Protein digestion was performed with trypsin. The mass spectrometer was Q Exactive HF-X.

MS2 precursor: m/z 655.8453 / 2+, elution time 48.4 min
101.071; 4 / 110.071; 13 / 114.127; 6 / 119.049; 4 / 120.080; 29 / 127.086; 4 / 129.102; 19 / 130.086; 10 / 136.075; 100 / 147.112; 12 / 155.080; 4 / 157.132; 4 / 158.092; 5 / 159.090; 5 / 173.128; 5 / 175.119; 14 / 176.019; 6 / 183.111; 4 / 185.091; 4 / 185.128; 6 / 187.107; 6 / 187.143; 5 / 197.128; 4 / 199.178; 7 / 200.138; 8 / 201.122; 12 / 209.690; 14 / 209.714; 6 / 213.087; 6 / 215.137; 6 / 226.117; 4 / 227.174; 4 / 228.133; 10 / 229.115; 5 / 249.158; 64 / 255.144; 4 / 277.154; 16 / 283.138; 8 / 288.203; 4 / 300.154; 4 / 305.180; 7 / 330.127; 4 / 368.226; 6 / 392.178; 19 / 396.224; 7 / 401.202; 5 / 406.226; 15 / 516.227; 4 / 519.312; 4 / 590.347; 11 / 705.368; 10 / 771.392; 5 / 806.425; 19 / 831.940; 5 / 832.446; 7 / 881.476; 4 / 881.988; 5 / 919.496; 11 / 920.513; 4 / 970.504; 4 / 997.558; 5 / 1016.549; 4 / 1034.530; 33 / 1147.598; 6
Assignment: YLDLTDALTGTK - very high, 99%
Mods: none | Chemical formula: C58H95N13O21 | Explained intensity: 62% | Cleavages seen: 10 of 11 | Order not fixed by the main ion series: G10-T11
Annotated peaks: {"y1": 147.112, "y3": 305.180, "y4": 406.226, "y5": 519.312, "y6": 590.347, "y7": 705.368, "y8": 806.425, "y9": 919.496, "y10": 1034.530, "y11": 1147.598, "b2": 277.154, "b3": 392.178, "y1-H2O": 129.102, "y1-NH3": 130.086, "a2": 249.158, "int. AL-CO": 157.132, "int. AL": 185.128, "int. LT-CO": 187.143, "int. LT-H2O": 197.128, "int. LD-CO": 201.122, "int. LT": 215.137, "int. LD": 229.115, "int. DAL": 300.154, "int. LTDA": 401.202, "imm(Y)": 136.075}